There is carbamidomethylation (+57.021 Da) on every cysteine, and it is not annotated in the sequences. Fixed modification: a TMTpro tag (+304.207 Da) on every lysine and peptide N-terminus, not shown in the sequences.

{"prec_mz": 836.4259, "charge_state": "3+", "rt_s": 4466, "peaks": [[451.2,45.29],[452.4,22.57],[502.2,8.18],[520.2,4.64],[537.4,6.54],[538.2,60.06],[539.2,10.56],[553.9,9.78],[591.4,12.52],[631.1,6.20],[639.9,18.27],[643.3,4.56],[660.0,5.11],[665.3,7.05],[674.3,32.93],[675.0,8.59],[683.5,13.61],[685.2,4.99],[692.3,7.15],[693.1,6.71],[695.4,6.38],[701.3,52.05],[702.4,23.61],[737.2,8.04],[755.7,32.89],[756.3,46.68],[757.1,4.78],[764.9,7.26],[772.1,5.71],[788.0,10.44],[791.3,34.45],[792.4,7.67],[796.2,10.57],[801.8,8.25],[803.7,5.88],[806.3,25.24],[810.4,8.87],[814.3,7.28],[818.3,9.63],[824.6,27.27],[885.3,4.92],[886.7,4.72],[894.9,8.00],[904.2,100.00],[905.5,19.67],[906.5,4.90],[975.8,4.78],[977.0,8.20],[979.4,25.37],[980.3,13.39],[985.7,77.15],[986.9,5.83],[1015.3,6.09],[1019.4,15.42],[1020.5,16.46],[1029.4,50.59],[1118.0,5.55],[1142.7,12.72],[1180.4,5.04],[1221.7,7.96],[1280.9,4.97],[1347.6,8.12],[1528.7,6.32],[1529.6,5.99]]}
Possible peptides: {"NTATVLDSDGSYFMYSK": "99%"}
Mods: only the fixed ones | Elemental formula: C99[13C]14H173N21[15N]4O36S | Matched intensity: 65% | Measured neutral mass: 2506.256 Da | Residues the ladder does not order: N1-A3, L6-D7, D9-G10, F13-M14
Ion assignments: b14 2+ at 904.2; b15 2+ at 985.7; y2 at 538.2; y3 at 701.3; b16 2+ at 1029.4; y1 at 451.2; b5 at 791.3; b11-H2O 2+ or b4-H2O at 674.3; b12-H2O 2+ at 755.7; y5 at 979.4; y3 iso1 at 702.4; b10 2+ at 639.9; b7 at 1019.4; b11 2+ at 683.5; y5 iso1 at 980.3; b3 at 591.4; y2 iso1 at 539.2; b8 2+ at 553.9; b2-H2O at 502.2; b11-H2O at 1347.6; b14-H2O 2+ at 894.9; b5 iso1 at 792.4; y4-H2O at 814.3; b12 2+ at 764.9; b4 at 692.3; b12 at 1528.7; b12 iso1 at 1529.6

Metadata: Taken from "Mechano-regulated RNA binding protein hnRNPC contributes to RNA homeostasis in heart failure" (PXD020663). The sample comes from Homo sapiens. The protein sample was treated with trypsin for digestion. Fragmentation was carried out by CID, with Orbitrap Fusion Lumos as the instrument. The fragment scans are low resolution (about ±0.5 m/z).